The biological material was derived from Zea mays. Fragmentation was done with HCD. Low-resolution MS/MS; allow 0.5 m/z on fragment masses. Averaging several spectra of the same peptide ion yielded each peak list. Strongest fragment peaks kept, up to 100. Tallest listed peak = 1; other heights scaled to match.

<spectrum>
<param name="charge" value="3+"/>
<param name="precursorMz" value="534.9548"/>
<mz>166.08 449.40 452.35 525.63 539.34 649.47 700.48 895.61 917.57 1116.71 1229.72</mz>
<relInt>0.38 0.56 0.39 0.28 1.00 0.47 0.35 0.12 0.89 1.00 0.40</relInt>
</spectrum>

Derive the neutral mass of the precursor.
1601.843 Da, obtained as 3 × (m/z − 1.00728).

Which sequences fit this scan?
1) HVHLAQHLQSFTGK | secure, 99%

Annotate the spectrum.
y4: 452.35
y5: 539.34
b12^2+: 700.48
y8: 917.57
y10: 1116.71
y11: 1229.72

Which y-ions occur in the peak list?
y4, y5, y8, y10 and y11.